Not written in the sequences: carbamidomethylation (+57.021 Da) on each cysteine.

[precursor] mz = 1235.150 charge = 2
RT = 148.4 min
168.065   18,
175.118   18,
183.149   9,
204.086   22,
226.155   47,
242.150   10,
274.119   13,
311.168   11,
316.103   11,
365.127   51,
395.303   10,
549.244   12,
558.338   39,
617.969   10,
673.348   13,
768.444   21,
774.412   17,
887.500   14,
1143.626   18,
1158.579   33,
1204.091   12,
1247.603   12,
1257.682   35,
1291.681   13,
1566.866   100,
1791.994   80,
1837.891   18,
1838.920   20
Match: GFCIAEPKPLVVFQDFFVSLR
Conf.: fairly high
Mods: only the fixed ones
Chemical formula: C118H177N27O29S
Share of listed intensity explained: 62%
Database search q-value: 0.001
Measured neutral mass: 2468.285 Da
Assignments:
168.065   18 <n/a>,
175.118   18 <y1>,
183.149   9 <n/a>,
204.086   22 <n/a>,
226.155   47 <int(PK)>,
242.150   10 <n/a>,
274.119   13 <int(CI)>,
311.168   11 <n/a>,
316.103   11 <n/a>,
365.127   51 <b3>,
395.303   10 <n/a>,
549.244   12 <b5>,
558.338   39 <n/a>,
617.969   10 <n/a>,
673.348   13 <n/a>,
768.444   21 <y6>,
774.412   17 <n/a>,
887.500   14 <y15-H2O²⁺>,
1143.626   18 <n/a>,
1158.579   33 <y9>,
1204.091   12 <n/a>,
1247.603   12 <n/a>,
1257.682   35 <y10>,
1291.681   13 <n/a>,
1566.866   100 <y13>,
1791.994   80 <y15>,
1837.891   18 <n/a>,
1838.920   20 <n/a>

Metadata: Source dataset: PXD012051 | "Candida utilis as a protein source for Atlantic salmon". Source organism: Salmo salar. Recorded for this sample: material: blood plasma. Proteins were cut into peptides with trypsin. These spectra were measured on Q Exactive.